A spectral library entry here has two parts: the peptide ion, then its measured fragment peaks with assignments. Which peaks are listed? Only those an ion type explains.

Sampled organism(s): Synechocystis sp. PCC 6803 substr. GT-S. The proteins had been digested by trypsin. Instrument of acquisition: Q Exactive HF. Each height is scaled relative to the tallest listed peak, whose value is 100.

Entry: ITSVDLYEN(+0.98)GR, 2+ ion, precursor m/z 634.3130
175.118 (20) y1;
187.144 (92) a2;
197.128 (17) b2-H2O;
215.139 (62) b2;
232.140 (77) y2;
284.160 (46) b3-H2O;
302.134 (8) internal SVD;
347.166 (25) y3;
383.227 (6) b4-H2O;
476.207 (23) y4;
516.262 (5) b5;
639.271 (59) y5;
752.359 (44) y6;
867.381 (96) y7;
966.440 (16) y8;
1053.483 (100) y9;
1154.538 (36) y10
Certainty: high, 99%